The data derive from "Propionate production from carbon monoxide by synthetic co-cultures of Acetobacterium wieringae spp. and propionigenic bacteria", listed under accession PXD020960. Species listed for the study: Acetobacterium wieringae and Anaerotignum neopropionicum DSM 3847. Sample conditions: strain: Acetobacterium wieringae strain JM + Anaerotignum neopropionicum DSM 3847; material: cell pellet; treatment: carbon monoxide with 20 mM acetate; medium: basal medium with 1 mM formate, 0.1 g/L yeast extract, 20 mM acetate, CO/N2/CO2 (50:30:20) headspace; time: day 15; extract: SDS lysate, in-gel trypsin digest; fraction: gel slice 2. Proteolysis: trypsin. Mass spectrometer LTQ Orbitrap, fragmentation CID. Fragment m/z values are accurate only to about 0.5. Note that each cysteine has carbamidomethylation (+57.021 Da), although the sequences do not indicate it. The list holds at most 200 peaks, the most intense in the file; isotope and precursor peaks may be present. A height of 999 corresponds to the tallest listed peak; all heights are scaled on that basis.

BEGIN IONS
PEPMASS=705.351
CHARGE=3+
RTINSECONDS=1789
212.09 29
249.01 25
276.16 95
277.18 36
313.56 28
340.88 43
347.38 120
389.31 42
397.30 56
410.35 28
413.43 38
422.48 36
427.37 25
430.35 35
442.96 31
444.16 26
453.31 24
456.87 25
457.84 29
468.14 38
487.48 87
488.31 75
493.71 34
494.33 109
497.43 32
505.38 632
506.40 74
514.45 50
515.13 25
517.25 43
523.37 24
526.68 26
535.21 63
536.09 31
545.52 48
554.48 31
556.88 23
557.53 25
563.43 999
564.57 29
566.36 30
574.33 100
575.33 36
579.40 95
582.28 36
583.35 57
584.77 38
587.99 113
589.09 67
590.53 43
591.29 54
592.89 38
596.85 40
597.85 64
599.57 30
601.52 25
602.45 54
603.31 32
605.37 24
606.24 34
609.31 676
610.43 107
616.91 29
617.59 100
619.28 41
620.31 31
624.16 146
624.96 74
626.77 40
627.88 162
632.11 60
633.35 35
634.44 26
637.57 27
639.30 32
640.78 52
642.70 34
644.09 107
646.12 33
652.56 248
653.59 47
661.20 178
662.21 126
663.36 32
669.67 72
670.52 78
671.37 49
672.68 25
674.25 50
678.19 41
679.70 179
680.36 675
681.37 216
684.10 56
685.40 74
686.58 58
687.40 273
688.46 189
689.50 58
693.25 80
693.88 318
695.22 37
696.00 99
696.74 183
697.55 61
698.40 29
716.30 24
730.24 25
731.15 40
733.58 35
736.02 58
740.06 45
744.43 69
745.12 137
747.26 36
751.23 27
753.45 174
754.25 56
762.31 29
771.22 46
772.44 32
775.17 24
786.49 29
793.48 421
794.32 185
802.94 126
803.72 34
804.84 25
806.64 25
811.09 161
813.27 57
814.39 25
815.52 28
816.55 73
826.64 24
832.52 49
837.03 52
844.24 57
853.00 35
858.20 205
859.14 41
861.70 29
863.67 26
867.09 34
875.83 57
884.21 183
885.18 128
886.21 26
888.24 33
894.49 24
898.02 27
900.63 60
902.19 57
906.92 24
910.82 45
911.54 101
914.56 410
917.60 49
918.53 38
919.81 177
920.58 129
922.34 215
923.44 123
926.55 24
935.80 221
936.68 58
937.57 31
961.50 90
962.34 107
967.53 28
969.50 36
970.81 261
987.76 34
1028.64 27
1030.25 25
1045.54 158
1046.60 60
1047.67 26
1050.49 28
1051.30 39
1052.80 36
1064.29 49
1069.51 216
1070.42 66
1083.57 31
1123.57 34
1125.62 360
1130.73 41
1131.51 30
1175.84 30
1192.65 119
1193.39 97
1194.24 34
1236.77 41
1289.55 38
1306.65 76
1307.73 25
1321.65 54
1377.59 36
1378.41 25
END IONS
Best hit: KIGQFQNTQFELADM(ox)ATR (prob. 99%)
Calculated monoisotopic mass: 2113.0262 Da
Explained intensity: 29%
Cleavages seen: 13 of 17
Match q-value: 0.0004
Protein: Acyl-CoA dehydrogenase (acdA_2, A0A136WB49)
Organism: Anaerotignum neopropionicum
Neutral mass: 2113.031 Da
Order not fixed by the main ion series: K1-Q4, Q6-N7
Peak assignments: 276.16 -> y2 | 347.38 -> y3 | 427.37 -> b4 | 494.33 -> y4 | 574.33 -> b5 | 575.33 -> b5 M+1 | 587.99 -> b10-H2O++ | 609.31 -> y5 | 610.43 -> y5 M+1 | 652.56 -> b11-H2O++ | 680.36 -> y6 | 681.37 -> y6 M+1 | 753.45 -> b13++ | 793.48 -> y7 | 794.32 -> y7 M+1 | 811.09 -> b14++ | 816.55 -> b7 | 917.60 -> b8 | 922.34 -> y8 | 923.44 -> y8 M+1 | 961.50 -> b17-H2O++ | 970.81 -> b17++ | 1045.54 -> b9 | 1046.60 -> b9 M+1 | 1069.51 -> y9 | 1070.42 -> y9 M+1 | 1192.65 -> b10 | 1321.65 -> b11